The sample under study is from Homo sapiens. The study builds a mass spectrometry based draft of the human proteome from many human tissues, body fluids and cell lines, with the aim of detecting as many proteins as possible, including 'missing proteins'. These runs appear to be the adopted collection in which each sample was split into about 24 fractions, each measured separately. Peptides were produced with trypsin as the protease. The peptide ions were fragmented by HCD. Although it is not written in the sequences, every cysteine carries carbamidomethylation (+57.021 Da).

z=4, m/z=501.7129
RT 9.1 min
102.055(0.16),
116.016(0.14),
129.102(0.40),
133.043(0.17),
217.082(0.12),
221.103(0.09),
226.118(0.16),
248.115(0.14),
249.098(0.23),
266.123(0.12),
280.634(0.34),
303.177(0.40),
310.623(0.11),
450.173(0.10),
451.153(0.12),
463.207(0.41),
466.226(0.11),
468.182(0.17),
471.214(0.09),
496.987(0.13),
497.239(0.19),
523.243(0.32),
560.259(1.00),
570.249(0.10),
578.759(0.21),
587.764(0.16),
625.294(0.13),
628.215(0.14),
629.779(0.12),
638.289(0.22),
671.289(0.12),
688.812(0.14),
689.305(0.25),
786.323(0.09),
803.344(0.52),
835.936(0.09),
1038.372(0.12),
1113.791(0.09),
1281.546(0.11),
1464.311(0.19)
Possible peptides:
- QHN(+0.98)SCTTENKNEPCGAR (98%)
Intensity explained: 72% | Species: Homo sapiens | Order taken from the database: Q1-H2, N3-S4, G15-R17
Annotated peaks: E immonium 102.055 | C(cam) immonium 133.043 | b2-H2O 248.115 | b2-NH3 249.098 | b2 266.123 | y5++ 280.634 | y3 303.177 | b4-H2O 450.173 | b4-NH3 451.153 | y4 463.207 | y8++ 466.226 | b4 468.182 | y9++ 523.243 | y5 560.259 | y10-H2O++ 578.759 | y10++ 587.764 | b5 628.215 | y11-NH3++ 629.779 | y11++ 638.289 | y6-H2O 671.289 | y12++ 688.812 | y6 689.305 | y7-NH3 786.323 | y7 803.344